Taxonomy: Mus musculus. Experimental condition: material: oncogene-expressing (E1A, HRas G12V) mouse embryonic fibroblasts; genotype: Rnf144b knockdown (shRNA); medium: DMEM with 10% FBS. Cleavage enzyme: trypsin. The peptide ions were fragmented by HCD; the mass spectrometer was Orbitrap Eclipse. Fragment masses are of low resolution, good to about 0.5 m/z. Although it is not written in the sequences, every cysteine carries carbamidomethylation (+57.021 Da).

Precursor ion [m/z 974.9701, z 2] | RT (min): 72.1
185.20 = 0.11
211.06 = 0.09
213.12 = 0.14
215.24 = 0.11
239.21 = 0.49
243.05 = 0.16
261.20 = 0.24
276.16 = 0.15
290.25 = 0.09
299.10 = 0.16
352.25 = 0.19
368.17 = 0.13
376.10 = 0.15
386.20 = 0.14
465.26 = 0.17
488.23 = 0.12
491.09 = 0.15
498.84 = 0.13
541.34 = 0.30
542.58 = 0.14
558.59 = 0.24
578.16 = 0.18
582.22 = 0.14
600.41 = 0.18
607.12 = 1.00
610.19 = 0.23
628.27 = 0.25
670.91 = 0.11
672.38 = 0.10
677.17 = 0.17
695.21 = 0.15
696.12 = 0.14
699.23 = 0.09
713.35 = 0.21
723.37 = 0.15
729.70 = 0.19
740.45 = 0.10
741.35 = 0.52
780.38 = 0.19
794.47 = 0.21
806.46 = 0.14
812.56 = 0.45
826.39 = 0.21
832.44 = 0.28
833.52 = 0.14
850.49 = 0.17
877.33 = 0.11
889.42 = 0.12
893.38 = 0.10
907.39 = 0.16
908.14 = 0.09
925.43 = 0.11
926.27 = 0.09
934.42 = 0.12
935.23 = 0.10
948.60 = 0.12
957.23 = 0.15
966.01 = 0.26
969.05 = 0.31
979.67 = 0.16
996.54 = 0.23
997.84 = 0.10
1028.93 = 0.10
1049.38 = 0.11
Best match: EIFTHLAPFSEVSDDGGK (99%)
Modifications: none
Monoisotopic mass: 1947.9214 Da
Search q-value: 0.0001
Protein: DENN domain-containing protein 10 (Dennd10, Q9D8N2)
Taxon: Mus musculus
Precursor neutral mass: 1947.926 Da
Fragment annotation:
261.20	y3
376.10	y4
578.16	y6
677.17	y7
806.46	y8
893.38	y9
780.38	y15^2
243.05	b2
628.27	b5
741.35	b6
812.56	b7
610.19	b5-18
723.37	b6-18
794.47	b7-18
215.24	a2
713.35	a6
491.09	y5 or b4
966.01	precursor-18^2